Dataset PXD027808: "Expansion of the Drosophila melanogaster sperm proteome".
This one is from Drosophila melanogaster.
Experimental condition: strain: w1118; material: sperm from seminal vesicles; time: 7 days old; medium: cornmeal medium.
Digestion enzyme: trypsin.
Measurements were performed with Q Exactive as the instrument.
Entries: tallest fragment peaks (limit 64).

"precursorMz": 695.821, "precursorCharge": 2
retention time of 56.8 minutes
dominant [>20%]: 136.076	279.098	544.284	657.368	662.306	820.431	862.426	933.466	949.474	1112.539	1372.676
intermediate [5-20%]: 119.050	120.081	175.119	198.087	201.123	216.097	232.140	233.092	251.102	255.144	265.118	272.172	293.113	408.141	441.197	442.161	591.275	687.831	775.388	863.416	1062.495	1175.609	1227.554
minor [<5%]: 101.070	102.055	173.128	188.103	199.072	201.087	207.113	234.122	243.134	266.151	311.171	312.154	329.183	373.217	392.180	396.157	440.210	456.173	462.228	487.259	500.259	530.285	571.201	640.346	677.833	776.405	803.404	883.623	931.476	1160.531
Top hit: YDYEYLGNTPR
Estimated confidence: 0.90
Molecular formula: C63H87N15O21 | Calculated mass: 1389.6201 Da | Matched intensity: 65% | Bond coverage: 10 of 10
Labelled peaks:
- y1 +R, 175.119
- y2 +P, 272.172
- y3 +T, 373.217
- y4 +N, 487.259
- y5 +G, 544.284
- y6 +L, 657.368
- y7 +Y, 820.431
- y8 +E, 949.474
- y9 +Y, 1112.539
- y10 +D, 1227.554
- b2 +YD, 279.098
- b3 +Y, 442.161
- b4 +E, 571.201
- y2-17, 255.144
- y6-17, 640.346
- y7-17, 803.404
- a2, 251.102
- internal YE-28, 265.118
- internal YE, 293.113
- internal DYE, 408.141
- internal YEY, 456.173
- Imm-E, 102.055
- Imm-Y, 136.076
Probable co-eluting peptide: QSLEASLAETEGR (2+), giving b2 216.097, y2 232.140, b3 329.183, y4 462.228, y5 591.275, y6 662.306, y8 862.426, y9 933.466